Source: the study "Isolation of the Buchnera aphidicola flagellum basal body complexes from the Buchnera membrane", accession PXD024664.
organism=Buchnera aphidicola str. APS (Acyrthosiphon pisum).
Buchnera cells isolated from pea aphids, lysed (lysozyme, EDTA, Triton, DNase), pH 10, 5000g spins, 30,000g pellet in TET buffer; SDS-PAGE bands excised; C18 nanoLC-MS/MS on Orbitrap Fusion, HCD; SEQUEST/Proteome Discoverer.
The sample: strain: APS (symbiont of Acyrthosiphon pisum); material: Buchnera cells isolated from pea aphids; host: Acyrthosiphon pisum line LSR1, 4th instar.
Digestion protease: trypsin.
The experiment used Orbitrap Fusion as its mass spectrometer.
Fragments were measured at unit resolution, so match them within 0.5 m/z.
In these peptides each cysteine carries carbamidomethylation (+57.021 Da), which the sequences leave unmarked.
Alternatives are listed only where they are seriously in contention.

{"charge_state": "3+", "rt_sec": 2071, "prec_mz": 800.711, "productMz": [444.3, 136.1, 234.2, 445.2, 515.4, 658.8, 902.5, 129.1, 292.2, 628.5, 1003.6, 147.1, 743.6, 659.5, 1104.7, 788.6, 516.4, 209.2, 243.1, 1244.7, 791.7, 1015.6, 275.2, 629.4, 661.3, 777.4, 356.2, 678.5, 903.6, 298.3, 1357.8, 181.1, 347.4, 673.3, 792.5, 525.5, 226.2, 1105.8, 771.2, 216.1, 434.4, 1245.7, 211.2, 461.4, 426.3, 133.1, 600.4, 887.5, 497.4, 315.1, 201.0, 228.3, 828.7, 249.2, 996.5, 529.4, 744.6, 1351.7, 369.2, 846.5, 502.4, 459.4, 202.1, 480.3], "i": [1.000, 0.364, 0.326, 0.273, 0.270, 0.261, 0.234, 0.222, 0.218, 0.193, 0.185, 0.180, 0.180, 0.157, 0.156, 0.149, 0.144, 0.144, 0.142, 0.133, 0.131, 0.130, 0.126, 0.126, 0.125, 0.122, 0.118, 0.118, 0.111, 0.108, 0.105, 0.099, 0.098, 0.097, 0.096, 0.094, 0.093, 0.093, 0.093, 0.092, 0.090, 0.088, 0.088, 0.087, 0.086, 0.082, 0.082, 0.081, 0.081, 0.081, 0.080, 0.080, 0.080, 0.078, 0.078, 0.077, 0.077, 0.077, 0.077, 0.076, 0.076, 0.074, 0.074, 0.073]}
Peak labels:
* 129.1 = y1-H2O
* 136.1 = Imm-Y
* 147.1 = y1
* 216.1 = y2-H2O
* 234.2 = y2
* 249.2 = y5-H2O^2+
* 275.2 = b2-NH3
* 292.2 = b2
* 347.4 = y3
* 426.3 = y4-H2O
* 444.3 = y4
* 445.2 = y4 isotope
* 497.4 = y5-H2O
* 502.4 = y9^2+
* 515.4 = y5
* 525.5 = b10^2+
* 628.5 = y6
* 661.3 = b6-NH3
* 777.4 = b7
* 788.6 = y7
* 846.5 = b8-H2O
* 902.5 = y8
* 903.6 = y8 isotope
* 1003.6 = y9
* 1104.7 = y10
* 1105.8 = y10 isotope
* 1351.7 = y12
Best candidate: YQGESIVSNASCTTNCLAPLSK [99%]
Formula: C99H162N28O37S2 | Monoisotopic mass: 2399.1097 Da | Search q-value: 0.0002 | Observed mass: 2399.111 Da | Order taken from the database: Y1-Q2, G3-V7, S8-A10, S11-C12